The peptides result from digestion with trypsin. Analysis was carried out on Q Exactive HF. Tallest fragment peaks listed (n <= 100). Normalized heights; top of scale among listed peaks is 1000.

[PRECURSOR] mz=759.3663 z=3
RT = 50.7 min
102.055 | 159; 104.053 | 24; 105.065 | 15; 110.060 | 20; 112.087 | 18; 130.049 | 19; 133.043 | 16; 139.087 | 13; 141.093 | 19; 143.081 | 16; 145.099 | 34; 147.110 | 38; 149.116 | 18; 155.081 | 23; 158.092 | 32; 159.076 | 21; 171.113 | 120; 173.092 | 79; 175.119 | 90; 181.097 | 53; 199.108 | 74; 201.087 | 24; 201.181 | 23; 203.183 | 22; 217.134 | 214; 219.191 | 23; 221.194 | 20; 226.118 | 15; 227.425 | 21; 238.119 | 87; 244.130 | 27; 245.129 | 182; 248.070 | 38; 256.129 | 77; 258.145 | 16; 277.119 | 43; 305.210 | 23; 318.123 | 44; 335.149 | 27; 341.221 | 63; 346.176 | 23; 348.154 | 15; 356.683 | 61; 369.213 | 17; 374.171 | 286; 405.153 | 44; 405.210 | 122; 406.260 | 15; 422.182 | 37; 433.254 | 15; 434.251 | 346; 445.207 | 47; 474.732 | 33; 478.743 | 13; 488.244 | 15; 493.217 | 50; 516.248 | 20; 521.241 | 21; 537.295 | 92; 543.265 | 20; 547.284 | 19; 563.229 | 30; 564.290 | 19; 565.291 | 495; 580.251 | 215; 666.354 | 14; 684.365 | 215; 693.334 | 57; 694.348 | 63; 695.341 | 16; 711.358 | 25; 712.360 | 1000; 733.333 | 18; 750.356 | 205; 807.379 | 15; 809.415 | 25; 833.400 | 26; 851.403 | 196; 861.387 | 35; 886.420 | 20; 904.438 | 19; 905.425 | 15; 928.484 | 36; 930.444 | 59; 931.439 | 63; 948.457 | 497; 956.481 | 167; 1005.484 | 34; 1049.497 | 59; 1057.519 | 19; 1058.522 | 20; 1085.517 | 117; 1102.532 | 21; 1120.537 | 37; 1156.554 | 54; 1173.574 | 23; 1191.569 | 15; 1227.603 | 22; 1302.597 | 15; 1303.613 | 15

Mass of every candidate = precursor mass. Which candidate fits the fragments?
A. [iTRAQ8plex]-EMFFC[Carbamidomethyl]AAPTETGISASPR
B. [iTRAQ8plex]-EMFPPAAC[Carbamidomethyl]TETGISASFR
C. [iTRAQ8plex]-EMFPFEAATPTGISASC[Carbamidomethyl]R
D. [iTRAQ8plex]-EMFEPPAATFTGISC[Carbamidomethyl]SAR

Option C. The counts of b and y ions that match are 4 for A, 5 for B, 21 for C and 9 for D.

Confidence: 99%
Interpreted peaks:
* 102.055 = immonium E
* 104.053 = immonium M
* 112.087 = immonium R-NH3
* 133.043 = immonium C(cam)
* 143.081 = AA internal
* 155.081 = AT-H2O internal
* 158.092 = y1-NH3
* 159.076 = TG internal
* 171.113 = GI internal
* 173.092 = AT internal
* 175.119 = y1
* 181.097 = TP-H2O internal
* 199.108 = TP internal
* 201.087 = EA internal
* 217.134 = FP-CO internal
* 226.118 = AAT-H2O internal
* 238.119 = PTG-H2O internal
* 244.130 = AAT internal
* 245.129 = FP internal
* 248.070 = SC[Carbamidomethyl] internal
* 256.129 = PTG internal
* 258.145 = GIS internal
* 277.119 = FE internal
* 305.210 = whole tag
* 318.123 = y2-NH3
* 335.149 = y2
* 348.154 = FEA internal
* 369.213 = PTGI internal
* 374.171 = PFE internal
* 405.153 = y3-NH3
* 406.260 = a1
* 422.182 = y3
* 434.251 = b1
* 445.207 = PFEA internal
* 474.732 = y9^2+
* 493.217 = y4
* 516.248 = y10-H2O^2+
* 521.241 = FPFE internal
* 537.295 = a2
* 547.284 = b2-H2O
* 563.229 = y5-NH3
* 565.291 = b2
* 580.251 = y5
* 684.365 = a3
* 693.334 = y6
* 694.348 = b3-H2O
* 712.360 = b3
* 733.333 = y7-NH3
* 750.356 = y7
* 809.415 = b4
* 833.400 = y8-H2O
* 851.403 = y8
* 928.484 = a5
* 930.444 = y9-H2O
* 931.439 = y9-NH3
* 948.457 = y9
* 956.481 = b5
* 1049.497 = y10
* 1085.517 = b6
* 1102.532 = y11-H2O
* 1120.537 = y11
* 1156.554 = b7
* 1173.574 = y12-H2O
* 1191.569 = y12
* 1227.603 = b8
* 1302.597 = y13-H2O